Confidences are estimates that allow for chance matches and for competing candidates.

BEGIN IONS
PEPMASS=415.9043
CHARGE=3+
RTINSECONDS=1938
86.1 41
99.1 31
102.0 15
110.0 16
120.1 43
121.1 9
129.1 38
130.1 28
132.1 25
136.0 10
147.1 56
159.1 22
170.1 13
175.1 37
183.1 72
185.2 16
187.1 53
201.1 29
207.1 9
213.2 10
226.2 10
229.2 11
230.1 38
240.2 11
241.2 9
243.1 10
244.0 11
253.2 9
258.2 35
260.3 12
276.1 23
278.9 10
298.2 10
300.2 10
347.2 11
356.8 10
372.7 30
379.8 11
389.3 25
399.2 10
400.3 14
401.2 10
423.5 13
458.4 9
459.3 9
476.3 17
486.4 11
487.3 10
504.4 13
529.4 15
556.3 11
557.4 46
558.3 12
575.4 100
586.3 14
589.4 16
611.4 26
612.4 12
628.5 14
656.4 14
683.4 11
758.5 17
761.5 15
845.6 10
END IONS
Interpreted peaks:
y1	175.1
y3	347.2
y4	476.3
y5	589.4
b3	399.2
b4	486.4
b5	557.4
b6	656.4
y2-NH3	229.2
a1	129.1
a2	258.2
y4-H2O or a4	458.4
immonium L/I	86.1
b5 M+1	558.3
Interpretation: RELSAVLETAR via the M+1 peak
Probability: 0.80
Precursor neutral mass: 1244.691 Da (M+1 peak)

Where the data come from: The digest was prepared with trypsin. Data acquired on Orbitrap Eclipse. MS2 resolution: low (0.5 m/z tolerance).